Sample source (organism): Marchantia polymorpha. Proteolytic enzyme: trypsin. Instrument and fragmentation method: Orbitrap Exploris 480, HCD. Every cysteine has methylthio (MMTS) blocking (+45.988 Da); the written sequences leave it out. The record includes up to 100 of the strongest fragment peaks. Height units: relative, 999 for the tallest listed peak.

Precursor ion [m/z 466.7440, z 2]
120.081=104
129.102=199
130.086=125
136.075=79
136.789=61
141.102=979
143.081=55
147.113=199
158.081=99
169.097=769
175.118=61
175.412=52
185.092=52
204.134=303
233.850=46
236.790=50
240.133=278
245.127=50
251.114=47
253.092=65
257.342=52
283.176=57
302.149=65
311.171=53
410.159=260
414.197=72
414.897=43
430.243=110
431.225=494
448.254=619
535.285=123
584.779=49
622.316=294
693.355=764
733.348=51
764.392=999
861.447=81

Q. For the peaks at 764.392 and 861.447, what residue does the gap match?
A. Gap 97.055: proline (P), residue mass 97.053.

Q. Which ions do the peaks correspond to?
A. immonium F = 120.081, y1-H2O+ = 129.102, y1-NH3+ = 130.086, a2+ = 141.102, internal AA = 143.081, y1+ = 147.113, b2+ = 169.097, internal SP = 185.092, y2+ = 204.134, b3+ = 240.133, internal PF = 245.127, a4+ = 283.176, internal PFG = 302.149, b4+ = 311.171, internal PAASS = 414.197, y4-H2O+ = 430.243, y9++ = 431.225, y4+ = 448.254, y5+ = 535.285, y6+ = 622.316, y7+ = 693.355, y8+ = 764.392, y9+ = 861.447

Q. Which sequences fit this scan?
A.
#1 APAASSPFGK, very strong, 99%

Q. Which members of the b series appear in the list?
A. b2, b3 and b4.